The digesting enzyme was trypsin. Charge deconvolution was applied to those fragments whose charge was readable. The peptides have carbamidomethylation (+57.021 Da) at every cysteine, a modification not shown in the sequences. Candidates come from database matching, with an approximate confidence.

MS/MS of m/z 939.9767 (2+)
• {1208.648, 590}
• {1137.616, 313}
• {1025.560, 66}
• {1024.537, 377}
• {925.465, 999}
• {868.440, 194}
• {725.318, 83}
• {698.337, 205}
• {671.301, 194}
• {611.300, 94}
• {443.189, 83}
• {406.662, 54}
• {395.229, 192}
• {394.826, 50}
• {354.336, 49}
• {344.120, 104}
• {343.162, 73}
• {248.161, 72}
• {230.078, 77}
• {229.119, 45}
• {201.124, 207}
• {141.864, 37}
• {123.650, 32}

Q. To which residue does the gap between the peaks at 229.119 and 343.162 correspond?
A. Here the gap is 114.043, a match for asparagine (N) with its residue mass of 114.043.

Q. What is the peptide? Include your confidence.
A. DINDNVALVGGLSSEFTK
Conf.: 0.99
Next best: none

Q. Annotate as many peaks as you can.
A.
201.124 a2
229.119 b2
230.078 ND internal
248.161 y2
343.162 b3
344.120 NDN internal
395.229 y3
443.189 NDNV internal
611.300 y5
671.301 b6
698.337 y6
725.318 b7-NH3
868.440 y8
925.465 y9
1024.537 y10
1137.616 y11
1208.648 y12

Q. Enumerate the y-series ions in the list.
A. y2, y3, y5, y6, y8, y9, y10, y11 and y12.

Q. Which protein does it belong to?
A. RNA helicase (LOC113498695, A0A7E5W267, Trichoplusia ni), residues 330 to 347.

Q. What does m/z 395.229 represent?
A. Assignment for m/z 395.229: y3, i.e. the last 3 residues (FTK), charge 1+.

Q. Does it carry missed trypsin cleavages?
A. Zero missed sites.